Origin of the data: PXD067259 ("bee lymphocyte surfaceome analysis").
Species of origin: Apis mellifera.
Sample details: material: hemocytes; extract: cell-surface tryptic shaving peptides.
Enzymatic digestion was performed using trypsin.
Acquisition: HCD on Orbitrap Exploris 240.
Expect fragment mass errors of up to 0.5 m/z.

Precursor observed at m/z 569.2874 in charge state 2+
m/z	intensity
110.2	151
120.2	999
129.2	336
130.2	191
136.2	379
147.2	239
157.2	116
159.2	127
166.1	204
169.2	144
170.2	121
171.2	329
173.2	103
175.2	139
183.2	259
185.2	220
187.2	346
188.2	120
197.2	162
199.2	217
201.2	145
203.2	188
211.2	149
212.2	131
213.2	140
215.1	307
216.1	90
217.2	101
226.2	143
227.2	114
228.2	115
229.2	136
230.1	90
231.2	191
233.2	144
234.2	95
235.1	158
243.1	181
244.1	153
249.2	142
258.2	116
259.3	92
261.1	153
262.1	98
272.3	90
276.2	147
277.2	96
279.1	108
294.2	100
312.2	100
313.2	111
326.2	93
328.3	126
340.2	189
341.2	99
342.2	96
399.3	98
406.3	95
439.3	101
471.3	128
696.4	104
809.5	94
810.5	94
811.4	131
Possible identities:
  DVIYELEEK (confidence 0.98)
PTMs: none | Precursor error: +0.1 ppm | Bonds covered: 4 of 8 | Neutral mass: 1136.560 Da | Peptide ends: one end was not made by the enzyme | Stretches of unproven order: D1-V2, Y4-E7
Matched peaks:
y1 147.2
y2 276.2
b2 215.1
b3 328.3
y1-H2O 129.2
y2-H2O 258.2
b2-H2O 197.2
a2 187.2
Y immonium 136.2